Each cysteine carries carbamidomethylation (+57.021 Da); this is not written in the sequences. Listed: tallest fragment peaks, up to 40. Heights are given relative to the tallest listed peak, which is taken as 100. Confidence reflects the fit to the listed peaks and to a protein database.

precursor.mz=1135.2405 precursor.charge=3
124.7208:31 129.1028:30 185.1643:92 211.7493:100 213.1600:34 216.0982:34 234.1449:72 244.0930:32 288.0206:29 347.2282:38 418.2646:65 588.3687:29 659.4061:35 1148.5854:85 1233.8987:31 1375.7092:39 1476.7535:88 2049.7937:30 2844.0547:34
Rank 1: IVGGDGVCTDKVAELAGDAVTNIICSEAGLALSK
Est. probability: 90%
Monoisotopic mass: 3402.7011 Da
Backbone bonds with an ion: 9 of 33
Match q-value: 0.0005
From protein: ABC-type transporter, periplasmic component: HAAT family (livK2, Q0K7B6)
Protein positions: 272-305
Taxon: Cupriavidus necator
Precursor neutral mass: 3402.700 Da
Fragment ions:
124.7208:31(n/a) 129.1028:30(y1-H2O) 185.1643:92(a2) 211.7493:100(n/a) 213.1600:34(b2) 216.0982:34(int. TN) 234.1449:72(y2) 244.0930:32(int. AGD) 288.0206:29(n/a) 347.2282:38(y3) 418.2646:65(y4) 588.3687:29(y6) 659.4061:35(y7) 1148.5854:85(y11) 1233.8987:31(n/a) 1375.7092:39(y13) 1476.7535:88(y14) 2049.7937:30(n/a) 2844.0547:34(n/a)

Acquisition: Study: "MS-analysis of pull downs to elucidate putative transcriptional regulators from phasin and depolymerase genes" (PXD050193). The sample was taken from Cupriavidus necator H16. Recorded for this sample: strain: Re2058/pCB113 (derived from H16); material: promoter pull-down eluate from crude protein extract; medium: mineral salts medium with canola oil and urea; treatment: promoter DNA pull-down. Digestion: trypsin. Mass spectrometer used: Q Exactive HF. Fragments with a clear isotope pattern were recalculated as singly charged ions.